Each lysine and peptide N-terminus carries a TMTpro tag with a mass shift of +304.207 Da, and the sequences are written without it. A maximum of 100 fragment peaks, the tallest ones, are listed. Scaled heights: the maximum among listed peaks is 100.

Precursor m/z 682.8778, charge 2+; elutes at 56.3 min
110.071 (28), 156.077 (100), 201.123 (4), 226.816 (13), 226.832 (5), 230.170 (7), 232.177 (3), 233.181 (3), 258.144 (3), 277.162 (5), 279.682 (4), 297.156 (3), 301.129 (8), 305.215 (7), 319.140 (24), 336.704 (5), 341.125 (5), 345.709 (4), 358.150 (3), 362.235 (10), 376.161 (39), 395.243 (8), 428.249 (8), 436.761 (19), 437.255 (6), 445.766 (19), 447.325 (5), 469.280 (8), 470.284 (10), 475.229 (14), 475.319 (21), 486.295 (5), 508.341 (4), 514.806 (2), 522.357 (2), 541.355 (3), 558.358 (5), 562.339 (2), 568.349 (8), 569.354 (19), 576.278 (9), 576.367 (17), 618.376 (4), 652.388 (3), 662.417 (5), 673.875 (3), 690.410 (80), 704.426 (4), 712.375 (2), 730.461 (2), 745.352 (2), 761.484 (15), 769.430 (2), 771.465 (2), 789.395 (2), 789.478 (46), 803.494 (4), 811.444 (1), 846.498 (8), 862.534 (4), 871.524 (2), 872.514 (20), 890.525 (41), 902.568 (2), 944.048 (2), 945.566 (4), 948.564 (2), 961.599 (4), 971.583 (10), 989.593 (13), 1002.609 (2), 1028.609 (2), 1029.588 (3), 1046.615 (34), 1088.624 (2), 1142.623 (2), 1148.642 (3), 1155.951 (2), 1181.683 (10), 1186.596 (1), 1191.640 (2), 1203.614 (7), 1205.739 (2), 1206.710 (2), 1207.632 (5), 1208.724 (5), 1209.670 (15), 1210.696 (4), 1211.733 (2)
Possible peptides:
#1 GLTNVTVGYH (confident)
Modified residues: only the fixed ones | Elemental formula: C55[13C]7H98N14[15N]2O18 | Calculated mass: 1363.7421 Da | Intensity explained: 71% | Precursor neutral mass: 1363.741 Da
Marked peaks: 156.08 (y(1)) | 319.14 (y(2)) | 376.16 (y(3)) | 475.23 (y(4)) | 576.28 (y(5)) | 789.40 (y(7)) | 362.24 (b(1)) | 475.32 (b(2)) | 576.37 (b(3)) | 690.41 (b(4)) | 789.48 (b(5)) | 890.53 (b(6)) | 989.59 (b(7)) | 1046.62 (b(8)) | 1209.67 (b(9)) | 301.13 (y(2)-18) | 358.15 (y(3)-18) | 558.36 (b(3)-18) | 771.47 (b(5)-18) | 872.51 (b(6)-18) | 971.58 (b(7)-18) | 1028.61 (b(8)-18) | 1029.59 (b(8)-17) | 447.33 (a(2)) | 662.42 (a(4)) | 761.48 (a(5)) | 862.53 (a(6)) | 961.60 (a(7)) | 1181.68 (a(9)) | 673.88 (parent-18^2) | 201.12 (VT internal) | 258.14 (TVG internal) | 428.25 (LTNV internal) | 110.07 (immonium H) | 305.22 (tag ion)

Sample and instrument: Peptides were produced with trypsin as the protease. Source instrument: Orbitrap Fusion Lumos.